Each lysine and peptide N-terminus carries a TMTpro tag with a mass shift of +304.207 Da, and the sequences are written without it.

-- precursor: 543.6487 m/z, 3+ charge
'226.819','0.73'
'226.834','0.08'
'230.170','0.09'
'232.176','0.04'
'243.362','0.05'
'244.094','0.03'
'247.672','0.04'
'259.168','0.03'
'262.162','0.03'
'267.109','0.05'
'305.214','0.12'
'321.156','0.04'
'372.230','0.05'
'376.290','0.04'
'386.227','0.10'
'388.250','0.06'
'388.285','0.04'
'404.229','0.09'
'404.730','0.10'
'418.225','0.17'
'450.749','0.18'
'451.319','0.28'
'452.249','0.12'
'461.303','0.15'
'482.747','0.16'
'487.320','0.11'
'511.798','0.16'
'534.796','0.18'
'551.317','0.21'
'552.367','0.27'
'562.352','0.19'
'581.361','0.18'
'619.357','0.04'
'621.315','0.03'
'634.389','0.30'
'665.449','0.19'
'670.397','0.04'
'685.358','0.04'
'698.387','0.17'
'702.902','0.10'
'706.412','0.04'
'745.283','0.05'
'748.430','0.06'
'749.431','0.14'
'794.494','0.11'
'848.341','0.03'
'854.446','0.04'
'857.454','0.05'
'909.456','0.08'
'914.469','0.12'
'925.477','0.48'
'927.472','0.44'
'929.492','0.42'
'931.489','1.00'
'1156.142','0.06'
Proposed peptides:
- M[Oxidation]VFHEITK (very high, 99%)
Elemental formula: C62[13C]14H123N13[15N]4O19S
Calculated monoisotopic mass: 1627.9253 Da
Intensity explained: 27%
Backbone bonds with an ion: 7 of 7
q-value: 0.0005
Source protein: DNA topoisomerase 1 (topA, Q6MP96)
Organism: Bdellovibrio bacteriovorus
Stretches of unproven order: none
Labelled peaks:
'226.819','0.73' unknown
'226.834','0.08' unknown
'230.170','0.09' unknown
'232.176','0.04' unknown
'243.362','0.05' unknown
'244.094','0.03' unknown
'247.672','0.04' unknown
'259.168','0.03' unknown
'262.162','0.03' unknown
'267.109','0.05' unknown
'305.214','0.12' cleaved tag
'321.156','0.04' unknown
'372.230','0.05' unknown
'376.290','0.04' unknown
'386.227','0.10' unknown
'388.250','0.06' unknown
'388.285','0.04' unknown
'404.229','0.09' unknown
'404.730','0.10' unknown
'418.225','0.17' b_4++
'450.749','0.18' unknown
'451.319','0.28' y_1
'452.249','0.12' b_1
'461.303','0.15' unknown
'482.747','0.16' b_5++
'487.320','0.11' b_2-CH4SO
'511.798','0.16' unknown
'534.796','0.18' unknown
'551.317','0.21' b_2
'552.367','0.27' y_2
'562.352','0.19' unknown
'581.361','0.18' unknown
'619.357','0.04' unknown
'621.315','0.03' unknown
'634.389','0.30' b_3-CH4SO
'665.449','0.19' y_3
'670.397','0.04' a_3
'685.358','0.04' unknown
'698.387','0.17' b_3
'702.902','0.10' unknown
'706.412','0.04' unknown
'745.283','0.05' unknown
'748.430','0.06' unknown
'749.431','0.14' unknown
'794.494','0.11' y_4
'848.341','0.03' unknown
'854.446','0.04' unknown
'857.454','0.05' unknown
'909.456','0.08' unknown
'914.469','0.12' unknown
'925.477','0.48' unknown
'927.472','0.44' unknown
'929.492','0.42' unknown
'931.489','1.00' unknown
'1156.142','0.06' unknown

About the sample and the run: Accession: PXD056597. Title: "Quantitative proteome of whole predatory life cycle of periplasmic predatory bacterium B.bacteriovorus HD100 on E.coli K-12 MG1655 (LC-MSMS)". Sample species: Bdellovibrio bacteriovorus HD100. The sample: strain: HD100 and K-12 MG1655; material: cell pellet; genotype: wild type; medium: Ca/HEPES buffer. Proteolysis: trypsin. Mass spectrometer: Orbitrap Fusion Lumos.